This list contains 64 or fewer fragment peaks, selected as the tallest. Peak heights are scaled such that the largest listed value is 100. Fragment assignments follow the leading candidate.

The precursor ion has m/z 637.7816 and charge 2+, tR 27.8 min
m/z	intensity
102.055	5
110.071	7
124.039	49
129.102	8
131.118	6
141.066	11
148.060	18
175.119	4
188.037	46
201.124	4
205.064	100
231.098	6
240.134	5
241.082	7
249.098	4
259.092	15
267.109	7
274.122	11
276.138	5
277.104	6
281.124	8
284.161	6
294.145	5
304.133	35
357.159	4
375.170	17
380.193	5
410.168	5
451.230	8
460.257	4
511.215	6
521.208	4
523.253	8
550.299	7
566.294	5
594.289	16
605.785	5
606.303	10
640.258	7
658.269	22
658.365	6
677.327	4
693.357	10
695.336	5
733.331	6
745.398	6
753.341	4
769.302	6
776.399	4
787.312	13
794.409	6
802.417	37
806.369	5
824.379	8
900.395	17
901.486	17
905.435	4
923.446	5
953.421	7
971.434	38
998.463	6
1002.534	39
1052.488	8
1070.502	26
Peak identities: 148.06 y_1+ +E | 277.10 y_2+ +E | 521.21 y_4+ +E[Methyl]T | 658.27 y_5+ +H | 787.31 y_6+ +E | 900.40 y_7+ +I | 971.43 y_8+ +A | 1070.50 y_9+ +V | 205.06 b_2+ +GM[Oxidation] | 304.13 b_3+ +V | 375.17 b_4+ +A | 998.46 b_9+ | 259.09 y_2-H2O+ | 640.26 y_5-H2O+ | 769.30 y_6-H2O+ | 953.42 y_8-H2O+ | 1052.49 y_9-H2O+ | 141.07 b_2-CH4SO+ | 240.13 b_3-CH4SO+ | 357.16 b_4-H2O+ | 276.14 a_3+ | 605.79 parent-CH4SO++ | 231.10 internal TE | 249.10 internal EH-H2O | 267.11 internal EH | 281.12 internal HE[Methyl] | 380.19 internal IEH | 410.17 internal EHE[Methyl] | 451.23 internal AIEH | 511.22 internal EHE[Methyl]T | 523.25 internal IEHE[Methyl] | 102.06 imm E | 110.07 imm H
First choice: GM[Oxidation]VAIEHE[Methyl]TEE
Confidence: high, 85%
Runners-up: nothing close
Mods: oxidation on M2 and methylation on E8
Formula: C52H83N13O22S
Calculated monoisotopic mass: 1273.5496 Da
Precursor mass error: -0.8 ppm
Explained intensity: 56%
Cleavages seen: 8 of 10
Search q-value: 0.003
Precursor neutral mass: 1273.549 Da
Residues whose order the peaks leave open: G1-M2, E8-T9

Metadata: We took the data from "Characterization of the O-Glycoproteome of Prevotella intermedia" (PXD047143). Sample: Prevotella intermedia ATCC 25611 = DSM 20706. Experimental condition: strain: ATCC 25611. Proteins were cut into peptides with trypsin. Analysis was carried out on Orbitrap Fusion Lumos.